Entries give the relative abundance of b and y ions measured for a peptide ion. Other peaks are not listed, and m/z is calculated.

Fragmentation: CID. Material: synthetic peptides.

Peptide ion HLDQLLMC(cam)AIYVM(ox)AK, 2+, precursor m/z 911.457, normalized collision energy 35
[365.185,286] [y3]
[366.177,185] [b3]
[406.223,17] [y7^2]
[426.226,26] [b7^2]
[464.254,221] [y4]
[486.238,18] [y8^2]
[494.236,203] [b4]
[506.241,40] [b8^2]
[541.760,56] [b9^2]
[598.302,36] [b10^2]
[607.320,595] [b5]
[608.300,227] [y10^2]
[627.317,742] [y5]
[679.833,121] [b11^2]
[720.404,845] [b6]
[728.872,74] [y12^2]
[729.368,81] [b12^2]
[740.401,296] [y6]
[786.385,70] [y13^2]
[811.438,305] [y7]
[838.404,188] [b14^2]
[842.927,79] [y14^2]
[851.444,898] [b7]
[971.469,835] [y8]
[1011.475,279] [b8]
[1082.512,338] [b9]
[1102.509,999] [y9]
[1195.596,964] [b10]
[1215.593,1000] [y10]
[1328.677,296] [y11]
[1358.660,405] [b11]
[1456.736,397] [y12]
[1457.728,751] [b12]
[1571.763,837] [y13]
[1604.763,93] [b13]
[1675.800,86] [b14]
[1684.847,86] [y14]

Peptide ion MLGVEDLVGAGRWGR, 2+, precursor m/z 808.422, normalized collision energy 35
[232.140,7] [y2]
[245.132,37] [b2]
[302.153,76] [b3]
[380.204,29] [y7^2]
[401.222,77] [b4]
[418.220,128] [y3]
[429.738,34] [y8^2]
[486.280,1000] [y9^2]
[530.264,26] [b5]
[543.794,345] [y10^2]
[574.321,18] [y4]
[608.315,42] [y11^2]
[631.342,49] [y5]
[645.291,87] [b6]
[657.849,35] [y12^2]
[686.360,355] [y13^2]
[692.856,15] [b13^2]
[702.379,77] [y6]
[721.366,11] [b14^2]
[758.375,48] [b7]
[759.401,181] [y7]
[857.444,24] [b8]
[858.469,81] [y8]
[914.465,14] [b9]
[971.553,280] [y9]
[985.502,12] [b10]
[1042.524,9] [b11]
[1086.580,41] [y10]
[1198.625,212] [b12]
[1215.623,32] [y11]
[1314.691,2] [y12]
[1371.713,15] [y13]
[1384.704,21] [b13]
[1441.726,75] [b14]
[1484.797,2] [y14]

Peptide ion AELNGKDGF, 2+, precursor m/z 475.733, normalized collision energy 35
[166.086,52] [y1]
[201.087,578] [b2]
[223.108,18] [y2]
[262.129,1] [y5^2]
[314.171,198] [b3]
[319.151,9] [y6^2]
[338.135,33] [y3]
[375.693,367] [y7^2]
[393.193,23] [b8^2]
[428.214,132] [b4]
[440.214,72] [y8^2]
[466.230,55] [y4]
[485.235,6] [b5]
[523.251,323] [y5]
[613.330,34] [b6]
[637.294,640] [y6]
[728.357,32] [b7]
[750.378,1000] [y7]
[785.379,71] [b8]
[879.421,7] [y8]

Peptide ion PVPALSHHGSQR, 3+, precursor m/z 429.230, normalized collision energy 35
[152.092,1] [y2^2]
[175.119,5] [y1]
[197.128,77] [b2]
[224.119,1] [y4^2]
[292.649,9] [y5^2]
[294.181,1] [b3]
[303.178,1] [y2]
[361.178,12] [y6^2]
[365.218,5] [b4]
[390.210,2] [y3]
[404.694,7] [y7^2]
[420.230,13] [b8^2]
[447.231,7] [y4]
[461.236,10] [y8^2]
[478.302,4] [b5]
[496.755,7] [y9^2]
[545.281,1000] [y10^2]
[556.286,5] [b11^2]
[565.334,7] [b6]
[584.290,5] [y5]
[594.815,5] [y11^2]
[702.393,2] [b7]
[721.349,2] [y6]
[808.381,1] [y7]
[921.465,1] [y8]
[983.506,1] [b10]

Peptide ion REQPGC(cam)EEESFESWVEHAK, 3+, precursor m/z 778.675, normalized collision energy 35
[256.135,26] [b4^2]
[284.646,29] [b5^2]
[286.151,97] [b2]
[292.164,22] [y5^2]
[355.209,186] [y3]
[385.203,61] [y6^2]
[414.210,711] [b3]
[428.719,171] [y7^2]
[429.182,171] [b7^2]
[484.251,475] [y4]
[493.241,113] [y8^2]
[493.703,113] [b8^2]
[511.262,42] [b4]
[558.225,98] [b9^2]
[566.775,136] [y9^2]
[568.284,162] [b5]
[583.320,642] [y5]
[601.741,496] [b10^2]
[674.812,240] [y11^2]
[675.275,396] [b11^2]
[728.314,443] [b6]
[739.333,408] [y12^2]
[739.796,687] [b12^2]
[783.312,32] [b13^2]
[803.855,172] [y13^2]
[856.431,1000] [y7]
[857.357,912] [b7]
[876.352,154] [b14^2]
[883.870,141] [y14^2]
[912.381,69] [y15^2]
[925.886,375] [b15^2]
[960.907,596] [y16^2]
[985.474,675] [y8]
[986.400,798] [b8]
[990.407,208] [b16^2]
[1024.936,96] [y17^2]
[1058.937,191] [b17^2]
[1089.458,78] [y18^2]
[1115.442,377] [b9]
[1132.542,216] [y9]
[1202.474,290] [b10]
[1219.574,316] [y10]
[1348.617,53] [y11]
[1349.543,147] [b11]
[1477.659,30] [y12]
[1478.585,101] [b12]
[1565.617,50] [b13]
[1606.702,3] [y13]
[1751.697,10] [b14]

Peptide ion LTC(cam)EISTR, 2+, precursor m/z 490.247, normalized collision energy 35
[175.119,33] [y1]
[215.139,229] [b2]
[276.167,69] [y2]
[303.166,2] [y5^2]
[363.199,385] [y3]
[375.170,60] [b3]
[383.182,796] [y6^2]
[433.705,230] [y7^2]
[476.283,269] [y4]
[504.212,103] [b4]
[605.325,302] [y5]
[617.296,128] [b5]
[704.328,39] [b6]
[765.356,1000] [y6]
[805.376,15] [b7]
[866.404,85] [y7]

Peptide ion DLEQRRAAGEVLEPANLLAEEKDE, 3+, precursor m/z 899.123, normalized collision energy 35
[263.087,2] [y2]
[325.137,2] [y5^2]
[358.161,5] [b3]
[391.182,58] [y3]
[399.714,11] [b6^2]
[417.198,4] [y7^2]
[435.233,13] [b7^2]
[486.219,7] [b4]
[499.262,12] [b9^2]
[520.225,74] [y4]
[563.784,135] [b10^2]
[566.280,8] [y10^2]
[613.318,71] [b11^2]
[642.321,12] [b5]
[649.268,43] [y5]
[669.860,203] [b12^2]
[679.328,7] [y12^2]
[720.305,200] [y6]
[734.381,1000] [b13^2]
[735.870,302] [y13^2]
[782.908,33] [b14^2]
[785.404,18] [y14^2]
[798.422,18] [b6]
[818.426,112] [b15^2]
[833.389,75] [y7]
[869.459,11] [b7]
[875.448,397] [b16^2]
[878.436,29] [y16^2]
[931.990,414] [b17^2]
[940.496,12] [b8]
[946.473,27] [y8]
[949.473,14] [y18^2]
[997.517,11] [b9]
[1024.050,474] [b19^2]
[1027.524,6] [y19^2]
[1060.516,27] [y9]
[1105.574,10] [y20^2]
[1126.560,18] [b10]
[1131.553,16] [y10]
[1169.604,5] [y21^2]
[1217.140,32] [b22^2]
[1225.628,10] [b11]
[1228.606,217] [y11]
[1274.654,13] [b23^2]
[1290.667,2] [y23^2]
[1338.712,4] [b12]
[1357.648,25] [y12]
[1467.755,14] [b13]
[1470.732,11] [y13]
[1564.808,1] [b14]
[1569.801,11] [y14]
[1635.845,1] [b15]
[1698.843,1] [y15]
[1755.865,1] [y16]
[1826.902,2] [y17]

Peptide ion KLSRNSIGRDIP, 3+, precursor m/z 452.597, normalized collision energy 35
[165.113,1] [b3^2]
[229.155,24] [y2]
[242.186,3] [b2]
[243.163,3] [b4^2]
[250.645,1] [y4^2]
[279.156,2] [y5^2]
[300.185,6] [b5^2]
[329.218,5] [b3]
[335.698,10] [y6^2]
[343.701,5] [b6^2]
[344.182,5] [y3]
[400.243,92] [b7^2]
[428.754,16] [b8^2]
[436.235,25] [y8^2]
[485.319,7] [b4]
[500.283,48] [y4]
[514.286,12] [y9^2]
[557.802,409] [y10^2]
[564.318,146] [b10^2]
[614.344,1000] [y11^2]
[620.860,145] [b11^2]
[670.388,20] [y6]
[686.394,3] [b6]
[757.420,9] [y7]
[799.478,25] [b7]
[871.463,4] [y8]
[1012.601,1] [b9]

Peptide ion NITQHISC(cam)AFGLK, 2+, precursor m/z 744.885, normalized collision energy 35
[228.134,69] [b2]
[260.197,17] [y2]
[317.218,94] [y3]
[329.182,48] [b3]
[348.181,5] [y6^2]
[354.195,12] [b6^2]
[397.711,7] [b7^2]
[448.239,3] [y8^2]
[457.241,30] [b4]
[464.287,112] [y4]
[513.245,15] [b9^2]
[516.768,285] [y9^2]
[535.324,86] [y5]
[580.798,64] [y10^2]
[586.779,18] [b10^2]
[594.299,294] [b5]
[615.290,88] [b11^2]
[631.322,1000] [y11^2]
[671.832,51] [b12^2]
[687.864,271] [y12^2]
[695.354,210] [y6]
[707.383,612] [b6]
[782.387,987] [y7]
[794.416,80] [b7]
[895.471,629] [y8]
[954.446,27] [b8]
[1025.483,107] [b9]
[1032.530,901] [y9]
[1160.588,238] [y10]
[1172.552,157] [b10]
[1229.573,80] [b11]
[1261.636,345] [y11]
[1342.657,172] [b12]
[1374.720,1] [y12]

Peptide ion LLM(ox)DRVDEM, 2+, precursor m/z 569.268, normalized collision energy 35
[227.175,215] [b2]
[279.101,87] [y2]
[323.173,3] [b5^2]
[325.152,4] [y5^2]
[372.707,10] [b6^2]
[374.211,111] [b3]
[382.666,6] [y6^2]
[394.128,104] [y3]
[430.221,128] [b7^2]
[456.184,179] [y7^2]
[489.238,58] [b4]
[493.196,74] [y4]
[494.742,776] [b8^2]
[512.726,158] [y8^2]
[645.339,151] [b5]
[649.297,79] [y5]
[744.407,369] [b6]
[764.324,351] [y6]
[859.434,476] [b7]
[911.360,1000] [y7]
[988.477,490] [b8]
[1024.444,57] [y8]

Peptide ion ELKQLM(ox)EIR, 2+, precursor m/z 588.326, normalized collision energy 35
[175.119,53] [y1]
[243.134,19] [b2]
[288.203,591] [y2]
[339.186,3] [y5^2]
[371.229,41] [b3]
[380.207,4] [b6^2]
[403.215,3] [y6^2]
[417.246,102] [y3]
[467.263,709] [y7^2]
[499.287,111] [b4]
[501.270,27] [b8^2]
[523.805,1000] [y8^2]
[564.281,244] [y4]
[612.372,27] [b5]
[677.365,496] [y5]
[759.407,74] [b6]
[805.424,689] [y6]
[888.450,171] [b7]
[933.519,138] [y7]
[1001.534,49] [b8]
[1046.603,21] [y8]

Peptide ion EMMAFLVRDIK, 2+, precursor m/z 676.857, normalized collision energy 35
[260.197,320] [y2]
[261.090,65] [b2]
[372.242,6] [y6^2]
[375.224,38] [y3]
[392.131,31] [b3]
[463.168,21] [b4]
[481.295,26] [y8^2]
[531.325,117] [y4]
[546.815,152] [y9^2]
[547.262,152] [b9^2]
[603.804,10] [b10^2]
[610.236,13] [b5]
[612.336,140] [y10^2]
[630.393,139] [y5]
[723.320,23] [b6]
[743.477,127] [y6]
[822.389,15] [b7]
[890.546,194] [y7]
[961.583,98] [y8]
[978.490,42] [b8]
[1092.623,66] [y9]
[1093.517,1000] [b9]
[1206.601,210] [b10]
[1223.664,5] [y10]

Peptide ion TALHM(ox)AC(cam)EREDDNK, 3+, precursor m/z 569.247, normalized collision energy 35
[173.092,16] [b2]
[212.121,1] [b4^2]
[261.156,249] [y2]
[285.639,3] [b5^2]
[286.176,14] [b3]
[310.630,1] [y5^2]
[376.183,38] [y3]
[388.680,14] [y6^2]
[401.173,3] [b7^2]
[423.235,44] [b4]
[453.202,27] [y7^2]
[465.694,2] [b8^2]
[533.217,41] [y8^2]
[543.745,19] [b9^2]
[568.735,1] [y9^2]
[608.266,15] [b10^2]
[620.252,9] [y5]
[641.308,12] [b6]
[642.253,139] [y10^2]
[665.779,122] [b11^2]
[710.783,264] [y11^2]
[723.293,1000] [b12^2]
[767.325,145] [y12^2]
[776.353,5] [y6]
[780.314,50] [b13^2]
[801.338,3] [b7]
[802.843,4] [y13^2]
[905.396,1] [y7]
[930.381,9] [b8]
[1086.482,1] [b9]
[1136.464,2] [y9]
[1283.499,1] [y10]

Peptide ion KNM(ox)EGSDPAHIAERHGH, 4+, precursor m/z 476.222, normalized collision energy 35
[156.077,11] [y1]
[169.424,6] [y4^3]
[212.438,1] [y5^3]
[213.098,8] [y2]
[236.117,1] [y6^3]
[243.145,4] [b2]
[253.633,18] [y4^2]
[260.115,10] [b4^2]
[273.812,1] [y7^3]
[288.626,12] [b5^2]
[318.154,4] [y5^2]
[319.499,61] [y8^3]
[332.142,8] [b6^2]
[343.178,8] [y9^3]
[350.157,9] [y3]
[353.673,17] [y6^2]
[361.822,1] [b10^3]
[375.528,1000] [y10^3]
[389.655,29] [b7^2]
[390.181,29] [b3]
[399.517,1] [b11^3]
[410.215,74] [y7^2]
[413.871,34] [y11^3]
[423.196,1] [b12^3]
[438.182,18] [b8^2]
[442.881,18] [y12^3]
[461.889,20] [y13^3]
[466.210,3] [b13^3]
[478.744,31] [y8^2]
[506.258,11] [y4]
[514.263,67] [y9^2]
[518.244,6] [b14^3]
[519.223,44] [b4]
[542.230,22] [b10^2]
[553.915,31] [y15^3]
[562.789,205] [y10^2]
[576.245,22] [b5]
[582.937,38] [b16^3]
[591.929,70] [y16^3]
[598.772,3] [b11^2]
[620.302,56] [y11^2]
[634.290,6] [b12^2]
[635.301,13] [y5]
[663.277,29] [b6]
[663.819,29] [y12^2]
[692.329,49] [y13^2]
[698.812,10] [b13^2]
[706.338,37] [y6]
[756.851,33] [y14^2]
[776.862,2] [b14^2]
[778.304,181] [b7]
[819.422,16] [y7]
[830.368,1] [y15^2]
[875.356,1] [b8]
[887.390,1] [y16^2]
[946.393,7] [b9]
[956.481,1] [y8]
[1027.518,1] [y9]
[1083.452,1] [b10]